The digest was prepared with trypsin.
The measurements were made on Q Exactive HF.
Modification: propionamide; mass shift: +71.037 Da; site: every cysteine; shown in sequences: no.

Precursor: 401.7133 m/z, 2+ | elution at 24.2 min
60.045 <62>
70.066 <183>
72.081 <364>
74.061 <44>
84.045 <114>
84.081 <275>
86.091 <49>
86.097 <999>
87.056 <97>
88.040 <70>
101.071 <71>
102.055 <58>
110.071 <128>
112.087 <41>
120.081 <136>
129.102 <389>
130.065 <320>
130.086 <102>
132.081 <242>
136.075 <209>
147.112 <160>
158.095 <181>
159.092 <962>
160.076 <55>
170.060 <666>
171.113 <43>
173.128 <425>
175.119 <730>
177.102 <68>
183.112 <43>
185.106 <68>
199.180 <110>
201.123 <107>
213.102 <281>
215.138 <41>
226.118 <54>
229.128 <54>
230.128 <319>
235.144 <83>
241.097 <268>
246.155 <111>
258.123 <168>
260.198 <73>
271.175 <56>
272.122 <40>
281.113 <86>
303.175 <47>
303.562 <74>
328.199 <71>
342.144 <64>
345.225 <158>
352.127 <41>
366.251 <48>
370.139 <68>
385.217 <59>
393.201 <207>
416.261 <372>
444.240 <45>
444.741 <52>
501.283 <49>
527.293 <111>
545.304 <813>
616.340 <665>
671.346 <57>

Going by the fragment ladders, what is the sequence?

The precursor at m/z 401.7133 with charge 2+ has a neutral mass of 801.412 Da.

We read the y series from the C-terminus, starting from water plus a proton (19.018):
y1 175.119: +156.101 = R
y2 246.155: +71.036 = A
y3 345.225: +99.070 = V
y4 416.261: +71.036 = A
y5 545.304: +129.043 = E
y6 616.340: +71.036 = A
From the final y ion to the whole peptide (MH+): 186.08 = W

Peptide: WAEAVAR | calculated mass: 801.413 Da.

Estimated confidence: confident, 99%
Ion assignments: V immonium at 72.081 | E-H2O immonium at 84.045 | E immonium at 102.055 | R-NH3 immonium at 112.087 | W immonium at 159.092 | int(AV) at 171.113 | y(1) at 175.119 | y(2)-NH3 at 229.128 | a(2) at 230.128 | y(2) at 246.155 | b(2) at 258.123 | int(AEA) at 272.122 | y(3)-NH3 at 328.199 | y(3) at 345.225 | prec-NH3²⁺ at 393.201 | y(4) at 416.261 | y(5)-H2O at 527.293 | y(5) at 545.304 | y(6) at 616.340